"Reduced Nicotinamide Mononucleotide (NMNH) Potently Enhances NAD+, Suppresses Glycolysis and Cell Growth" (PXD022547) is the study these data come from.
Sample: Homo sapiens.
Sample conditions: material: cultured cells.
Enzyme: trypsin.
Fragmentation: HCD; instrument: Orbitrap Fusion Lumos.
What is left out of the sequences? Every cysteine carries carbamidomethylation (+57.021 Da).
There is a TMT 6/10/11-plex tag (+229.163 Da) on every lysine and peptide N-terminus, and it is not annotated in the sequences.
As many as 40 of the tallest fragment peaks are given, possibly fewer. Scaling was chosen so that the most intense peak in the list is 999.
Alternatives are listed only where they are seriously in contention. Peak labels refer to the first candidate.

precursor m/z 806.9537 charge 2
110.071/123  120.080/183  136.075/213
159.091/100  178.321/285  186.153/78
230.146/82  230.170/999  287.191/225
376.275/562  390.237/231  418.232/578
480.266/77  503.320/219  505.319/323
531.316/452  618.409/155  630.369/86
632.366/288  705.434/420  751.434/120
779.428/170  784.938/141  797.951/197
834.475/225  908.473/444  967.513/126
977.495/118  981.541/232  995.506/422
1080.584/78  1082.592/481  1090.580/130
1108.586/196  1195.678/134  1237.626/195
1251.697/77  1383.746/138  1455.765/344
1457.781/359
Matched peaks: 376.275 y1 | 505.319 y2 | 705.434 y4 | 834.475 y5 | 981.541 y6 | 1082.592 y7 | 1195.678 y8 | 287.191 b1 | 418.232 b2 | 531.316 b3 | 632.366 b4 | 779.428 b5 | 908.473 b6 | 995.506 b7 | 1108.586 b8 | 1237.626 b9 | 977.495 b7-H2O | 1090.580 b8-H2O | 390.237 a2 | 503.320 a3 | 751.434 a5 | 967.513 a7 | 797.951 p-H2O++ | 120.080 imm(F) | 230.170 tag ion
Peptide: GMITFESIEK 0.99
Formula: C67[13C]8H123N13[15N]2O21S
Explained intensity: 77%
Protein match: Plasminogen receptor (KT) (PLGRKT, Q9HBL7)
Taxon: Homo sapiens